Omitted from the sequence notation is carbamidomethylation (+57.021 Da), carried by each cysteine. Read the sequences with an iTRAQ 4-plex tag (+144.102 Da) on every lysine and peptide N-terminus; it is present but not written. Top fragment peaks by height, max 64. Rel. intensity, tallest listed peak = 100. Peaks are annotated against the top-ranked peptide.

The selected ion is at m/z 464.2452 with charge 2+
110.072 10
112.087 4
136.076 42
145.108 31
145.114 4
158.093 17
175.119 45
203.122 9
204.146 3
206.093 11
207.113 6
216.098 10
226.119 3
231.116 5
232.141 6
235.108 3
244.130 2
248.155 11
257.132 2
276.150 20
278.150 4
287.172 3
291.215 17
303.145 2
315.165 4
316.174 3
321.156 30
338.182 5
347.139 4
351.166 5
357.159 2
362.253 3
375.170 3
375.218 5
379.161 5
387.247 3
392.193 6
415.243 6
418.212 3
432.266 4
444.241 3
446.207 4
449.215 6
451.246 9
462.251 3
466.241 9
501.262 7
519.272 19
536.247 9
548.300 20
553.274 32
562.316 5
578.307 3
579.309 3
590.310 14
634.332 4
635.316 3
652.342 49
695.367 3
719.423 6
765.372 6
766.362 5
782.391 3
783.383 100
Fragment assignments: 112.087 Imm-R-NH3; 136.076 Imm-Y; 145.108 tag ion; 158.093 y1-NH3; 175.119 y1; 207.113 int. AY-CO; 216.098 int. SGA; 226.119 int. VSG-H2O; 235.108 int. AY; 244.130 int. VSG; 248.155 a1; 276.150 b1; 315.165 int. VSGA; 321.156 y2-NH3; 338.182 y2; 375.218 b2; 379.161 int. SGAY; 392.193 y3-NH3; 444.241 b3-H2O; 449.215 y4-NH3; 462.251 b3; 466.241 y4; 501.262 b4-H2O; 519.272 b4; 536.247 y5-NH3; 553.274 y5; 562.316 a5; 590.310 b5; 634.332 y6-H2O; 635.316 y6-NH3; 652.342 y6
Proposed peptide: MVSGAYR
Confidence: 0.99
Molecular formula: C37[13C]3H66N11[15N]O11S | Theoretical neutral mass: 926.4766 Da | Mass error: -0.8 ppm | Share of listed intensity explained: 60% | Backbone bonds with an ion: 6 of 6 | Species: Mus musculus | Observed mass: 926.476 Da | Residues whose order the peaks leave open: none

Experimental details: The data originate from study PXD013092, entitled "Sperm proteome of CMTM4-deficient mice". The sample was taken from Mus musculus. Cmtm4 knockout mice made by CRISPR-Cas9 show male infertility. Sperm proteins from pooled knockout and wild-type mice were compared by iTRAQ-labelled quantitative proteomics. Sample conditions: material: sperm; itraq mix: Cmtm4 knockout and wild type. Protein cleavage by trypsin. The experiment used Q Exactive as its mass spectrometer.